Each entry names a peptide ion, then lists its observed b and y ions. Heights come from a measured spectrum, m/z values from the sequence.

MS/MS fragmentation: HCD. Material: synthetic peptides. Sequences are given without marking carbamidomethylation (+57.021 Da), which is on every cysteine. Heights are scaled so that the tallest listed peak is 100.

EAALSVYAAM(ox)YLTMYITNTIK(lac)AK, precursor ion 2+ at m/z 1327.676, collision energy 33
147.113 : 15 (y1)
201.087 : 18 (b2)
218.150 : 28 (y2)
418.266 : 100 (y3)
531.350 : 55 (y4)

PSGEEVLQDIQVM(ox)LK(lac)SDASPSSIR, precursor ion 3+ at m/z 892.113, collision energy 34
175.119 : 100 (y1)
185.092 : 17 (b2)
288.203 : 19 (y2)
559.320 : 39 (y5)
599.267 : 36 (b6)
646.352 : 39 (y6)
712.351 : 24 (b7)
717.389 : 42 (y7)
832.416 : 24 (y8)
840.410 : 19 (b8)
919.448 : 89 (y9)
955.437 : 41 (b9)
1119.564 : 54 (y10)
1295.648 : 25 (b12)

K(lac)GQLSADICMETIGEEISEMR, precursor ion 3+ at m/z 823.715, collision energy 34
175.119 : 100 (y1)
258.145 : 3 (b2)
329.182 : 2 (b6^2)
386.203 : 8 (b3)
499.287 : 3 (b4)
532.258 : 4 (y9^2)
772.384 : 11 (b7)
788.871 : 14 (b14^2)
885.468 : 20 (b8)

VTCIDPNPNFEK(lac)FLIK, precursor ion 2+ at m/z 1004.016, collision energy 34
147.113 : 80 (y1)
201.123 : 73 (b2)
260.197 : 26 (y2)
520.349 : 24 (y4)
604.340 : 52 (y9^2)
720.465 : 42 (y5)
1207.672 : 81 (y9)
1418.768 : 100 (y11)
1533.795 : 23 (y12)

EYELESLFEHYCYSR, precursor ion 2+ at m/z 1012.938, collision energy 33
175.119 : 29 (y1)
262.151 : 10 (y2)
293.113 : 65 (b2)
422.156 : 54 (b3)
425.214 : 15 (y3)
535.240 : 10 (b4)
581.243 : 12 (y8^2)
585.245 : 28 (y4)
637.785 : 6 (y9^2)
664.282 : 4 (b5)
681.301 : 12 (y10^2)
745.822 : 7 (y11^2)
748.308 : 56 (y5)
751.314 : 4 (b6)
802.364 : 11 (y12^2)
866.885 : 6 (y13^2)
885.367 : 76 (y6)
1014.410 : 64 (y7)
1161.478 : 100 (y8)
1274.562 : 37 (y9)
1361.594 : 84 (y10)
1490.637 : 52 (y11)
1603.721 : 20 (y12)
1732.764 : 6 (y13)

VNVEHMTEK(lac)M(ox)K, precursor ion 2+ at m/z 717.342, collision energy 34
147.113 : 55 (y1)
214.119 : 100 (b2)
294.148 : 15 (y2)
313.187 : 23 (b3)
442.230 : 9 (b4)
494.264 : 9 (y3)
496.731 : 15 (y7^2)
570.771 : 6 (b9^2)
579.289 : 18 (b5)
610.786 : 8 (y9^2)
710.329 : 9 (b6)
724.355 : 23 (y5)
855.395 : 19 (y6)
940.419 : 15 (b8)
992.454 : 19 (y7)
1121.497 : 13 (y8)
1140.535 : 10 (b9)

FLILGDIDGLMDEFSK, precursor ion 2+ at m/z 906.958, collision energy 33
147.113 : 3 (y1)
234.145 : 8 (y2)
261.160 : 100 (b2)
374.244 : 24 (b3)
381.213 : 12 (y3)
487.328 : 2 (b4)
510.256 : 14 (y4)
625.283 : 13 (y5)
659.376 : 3 (b6)
756.323 : 17 (y6)
869.407 : 5 (y7)
887.487 : 2 (b8)
926.429 : 27 (y8)
944.509 : 1 (b9)
1041.456 : 20 (y9)
1154.540 : 12 (y10)
1269.567 : 7 (y11)
1326.588 : 35 (y12)
1439.672 : 22 (y13)
1552.756 : 4 (y14)

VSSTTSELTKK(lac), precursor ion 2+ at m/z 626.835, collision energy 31
187.108 : 19 (b2)
219.134 : 100 (y1)
274.140 : 2 (b3)
347.229 : 5 (y2)
439.745 : 1 (y7^2)
448.277 : 9 (y3)
490.269 : 1 (y8^2)
533.785 : 3 (y9^2)
561.361 : 9 (y4)
690.403 : 4 (y5)
777.435 : 13 (y6)
805.394 : 1 (b8)
878.483 : 12 (y7)
979.531 : 8 (y8)
1066.563 : 18 (y9)
1153.595 : 13 (y10)

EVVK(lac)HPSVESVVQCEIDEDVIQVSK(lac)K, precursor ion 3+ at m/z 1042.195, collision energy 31
147.113 : 15 (y1)
229.118 : 28 (b2)
328.187 : 5 (b3)
347.229 : 29 (y2)
387.740 : 13 (y6^2)
434.261 : 100 (y3)
528.303 : 20 (b4)
533.329 : 71 (y4)
559.309 : 31 (y9^2)
661.388 : 49 (y5)
665.362 : 4 (b5)
762.414 : 5 (b6)
849.446 : 6 (b7)
948.515 : 21 (b8)
988.567 : 33 (y8)
1117.610 : 16 (y9)
1164.589 : 21 (b10)
1182.086 : 32 (y20^2)
1232.637 : 38 (y10)
1263.658 : 8 (b11)
1345.721 : 39 (y11)
1362.726 : 72 (b12)
1490.785 : 35 (b13)

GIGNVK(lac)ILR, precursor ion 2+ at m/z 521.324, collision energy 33
171.113 : 16 (b2)
175.119 : 22 (y1)
228.134 : 4 (b3)
288.203 : 12 (y2)
301.205 : 1 (y4^2)
342.177 : 2 (b4)
350.739 : 4 (y5^2)
401.287 : 21 (y3)
407.761 : 1 (y6^2)
436.272 : 1 (y7^2)
441.246 : 2 (b5)
601.403 : 50 (y4)
641.362 : 1 (b6)
700.472 : 21 (y5)
754.446 : 1 (b7)
814.515 : 12 (y6)
871.536 : 100 (y7)